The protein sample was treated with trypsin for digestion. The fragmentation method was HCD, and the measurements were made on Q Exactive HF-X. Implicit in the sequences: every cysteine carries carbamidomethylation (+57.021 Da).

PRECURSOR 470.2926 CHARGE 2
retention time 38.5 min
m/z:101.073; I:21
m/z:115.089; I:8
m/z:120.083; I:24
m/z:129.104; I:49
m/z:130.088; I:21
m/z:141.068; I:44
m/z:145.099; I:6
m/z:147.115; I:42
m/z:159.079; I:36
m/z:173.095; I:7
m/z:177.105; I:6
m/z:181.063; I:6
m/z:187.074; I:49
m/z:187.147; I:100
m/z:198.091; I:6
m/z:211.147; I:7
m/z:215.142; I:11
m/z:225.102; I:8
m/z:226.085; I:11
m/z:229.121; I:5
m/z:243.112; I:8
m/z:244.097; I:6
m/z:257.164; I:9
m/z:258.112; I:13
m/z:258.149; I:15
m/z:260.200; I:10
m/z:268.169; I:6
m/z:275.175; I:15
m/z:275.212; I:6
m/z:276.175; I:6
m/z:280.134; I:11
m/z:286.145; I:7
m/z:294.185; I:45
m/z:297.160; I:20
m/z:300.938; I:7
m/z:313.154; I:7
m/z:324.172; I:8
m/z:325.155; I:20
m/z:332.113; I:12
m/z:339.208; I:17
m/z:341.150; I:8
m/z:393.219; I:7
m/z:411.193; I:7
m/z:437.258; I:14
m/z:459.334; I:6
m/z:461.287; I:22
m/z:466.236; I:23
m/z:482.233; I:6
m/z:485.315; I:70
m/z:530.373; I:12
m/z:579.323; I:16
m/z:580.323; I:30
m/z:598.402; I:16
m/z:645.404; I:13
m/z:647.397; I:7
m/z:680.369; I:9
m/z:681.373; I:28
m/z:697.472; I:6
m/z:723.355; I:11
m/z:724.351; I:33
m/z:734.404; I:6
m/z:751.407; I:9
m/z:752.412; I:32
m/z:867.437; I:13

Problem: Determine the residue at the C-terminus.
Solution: Lysine, i.e. K.

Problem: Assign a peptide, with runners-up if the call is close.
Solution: QNVLPLQK [99%]

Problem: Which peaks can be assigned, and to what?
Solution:
m/z 101.073: a1
m/z 129.104: y1-H2O
m/z 130.088: y1-NH3
m/z 147.115: y1
m/z 225.102: b2-H2O
m/z 226.085: b2-NH3
m/z 243.112: b2
m/z 257.164: y2-H2O
m/z 258.149: y2-NH3
m/z 275.175: y2
m/z 324.172: b3-H2O
m/z 325.155: b3-NH3
m/z 339.208: int(PLQ)
m/z 437.258: b4-H2O
m/z 461.287: precursor-H2O(2+)
m/z 485.315: y4
m/z 598.402: y5
m/z 647.397: b6-H2O
m/z 697.472: y6